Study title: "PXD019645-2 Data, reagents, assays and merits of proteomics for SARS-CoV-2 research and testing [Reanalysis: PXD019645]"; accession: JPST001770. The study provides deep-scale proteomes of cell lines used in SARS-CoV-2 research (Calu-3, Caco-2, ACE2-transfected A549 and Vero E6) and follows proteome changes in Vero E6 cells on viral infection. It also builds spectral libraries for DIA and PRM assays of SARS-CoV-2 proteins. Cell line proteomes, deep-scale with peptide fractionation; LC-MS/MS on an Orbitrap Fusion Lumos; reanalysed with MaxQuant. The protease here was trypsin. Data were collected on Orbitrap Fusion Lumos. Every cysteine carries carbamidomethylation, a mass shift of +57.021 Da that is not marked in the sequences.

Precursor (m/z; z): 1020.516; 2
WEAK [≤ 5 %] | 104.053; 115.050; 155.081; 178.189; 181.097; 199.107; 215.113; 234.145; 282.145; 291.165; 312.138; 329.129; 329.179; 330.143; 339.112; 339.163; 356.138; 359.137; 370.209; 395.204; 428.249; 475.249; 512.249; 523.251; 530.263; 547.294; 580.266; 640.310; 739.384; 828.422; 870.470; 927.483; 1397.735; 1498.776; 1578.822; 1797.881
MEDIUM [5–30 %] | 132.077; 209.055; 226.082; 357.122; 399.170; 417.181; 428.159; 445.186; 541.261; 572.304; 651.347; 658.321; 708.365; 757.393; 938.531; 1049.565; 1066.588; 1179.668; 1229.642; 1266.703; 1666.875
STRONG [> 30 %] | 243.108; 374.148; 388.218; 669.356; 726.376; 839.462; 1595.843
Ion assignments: 234.145 = y2 +SK, 291.165 = y3 +G, 388.218 = y4 +P, 475.249 = y5 +S, 572.304 = y6 +P, 669.356 = y7 +P, 726.376 = y8 +G, 839.462 = y9 +I, 938.531 = y10 +V, 1066.588 = y11 +Q, 1179.668 = y12 +L, 1266.703 = y13 +S, 1397.735 = y14 +M, 1595.843 = y16 +PT, 1666.875 = y17 +A, 243.108 = b2 +NQ, 374.148 = b3 +M, 445.186 = b4 +A, 370.209 = y4-H2O, 651.347 = y7-H2O, 708.365 = y8-H2O, 1049.565 = y11-NH3, 1578.822 = y16-NH3, 226.082 = b2-NH3, 356.138 = b3-H2O, 357.122 = b3-NH3, 428.159 = b4-NH3, 215.113 = a2, 155.081 = int(GP), 181.097 = int(PT-H2O), 199.107 = int(PT), 282.145 = int(PPS), 329.179 = int(SLQ), 339.163 = int(GPPS), 417.181 = int(PTMS), 428.249 = int(SLQV), 523.251 = int(PPSPGS), 530.263 = int(PTMSL), 658.321 = int(PTMSLQ), 104.053 = Imm-M
Potential peptides:
1. NQMAPTMSLQVIGPPSPGSK: 0.99
Modifications: none
Theoretical neutral mass: 2039.0180 Da
Matched intensity: 85%
Bonds covered: 16 of 19
Observed mass: 2039.017 Da
Order taken from the database: N1-Q2, P5-T6, S19-K20